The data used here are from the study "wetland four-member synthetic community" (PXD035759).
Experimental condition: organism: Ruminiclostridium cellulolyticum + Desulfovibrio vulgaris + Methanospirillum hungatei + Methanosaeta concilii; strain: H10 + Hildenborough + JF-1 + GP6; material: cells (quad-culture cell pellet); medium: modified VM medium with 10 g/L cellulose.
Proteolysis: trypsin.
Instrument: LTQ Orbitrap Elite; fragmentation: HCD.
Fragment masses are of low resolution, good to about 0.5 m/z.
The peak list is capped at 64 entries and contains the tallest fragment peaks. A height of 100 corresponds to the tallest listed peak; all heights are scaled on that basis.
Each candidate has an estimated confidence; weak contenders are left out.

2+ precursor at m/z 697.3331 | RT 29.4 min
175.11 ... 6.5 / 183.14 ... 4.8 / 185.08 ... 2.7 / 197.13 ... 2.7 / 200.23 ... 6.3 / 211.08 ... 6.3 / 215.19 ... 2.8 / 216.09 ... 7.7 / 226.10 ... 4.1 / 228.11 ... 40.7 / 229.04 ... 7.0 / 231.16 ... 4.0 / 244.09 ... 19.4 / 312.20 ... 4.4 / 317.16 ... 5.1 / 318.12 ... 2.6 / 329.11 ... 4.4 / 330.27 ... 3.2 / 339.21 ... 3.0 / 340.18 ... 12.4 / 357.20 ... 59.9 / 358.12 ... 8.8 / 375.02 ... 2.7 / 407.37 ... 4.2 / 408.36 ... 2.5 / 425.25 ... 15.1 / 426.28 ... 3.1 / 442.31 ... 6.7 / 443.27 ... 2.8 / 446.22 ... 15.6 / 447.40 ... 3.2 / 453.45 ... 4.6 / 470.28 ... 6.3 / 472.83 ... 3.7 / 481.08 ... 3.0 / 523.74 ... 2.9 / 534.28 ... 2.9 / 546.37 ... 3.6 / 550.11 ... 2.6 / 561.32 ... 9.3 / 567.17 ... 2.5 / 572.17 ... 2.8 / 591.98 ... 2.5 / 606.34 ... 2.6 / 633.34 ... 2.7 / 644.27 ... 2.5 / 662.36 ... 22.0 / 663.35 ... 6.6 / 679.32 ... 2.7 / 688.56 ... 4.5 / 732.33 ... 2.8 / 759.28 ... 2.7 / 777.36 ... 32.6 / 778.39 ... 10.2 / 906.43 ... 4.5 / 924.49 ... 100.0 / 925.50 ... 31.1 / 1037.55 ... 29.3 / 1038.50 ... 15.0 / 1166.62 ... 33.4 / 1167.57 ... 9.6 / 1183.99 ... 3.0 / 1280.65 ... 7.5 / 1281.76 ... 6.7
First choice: INEIFDTDEAAR
Conf.: confident, 99%
Calculated mass: 1392.6521 Da; Mass error: -0.3 ppm; Bonds covered: 10 of 11; Taxon: Ruminiclostridium cellulolyticum; Residues the ladder does not order: none
Assignments:
y1: 175.11
y3: 317.16
y4: 446.22
y5: 561.32
y6: 662.36
y7: 777.36
y8: 924.49
y9: 1037.55
y10: 1166.62
y11: 1280.65
b2: 228.11
b3: 357.20
b4: 470.28
b6: 732.33
y6-H2O: 644.27
y7-H2O: 759.28
y8-H2O: 906.43
b2-NH3: 211.08
b3-H2O: 339.21
b3-NH3: 340.18
a2: 200.23
a4: 442.31
b3 isotope: 358.12
y4 isotope: 447.40
y6 isotope: 663.35
y7 isotope: 778.39
y8 isotope: 925.50
y9 isotope: 1038.50
y10 isotope: 1167.57
y11 isotope: 1281.76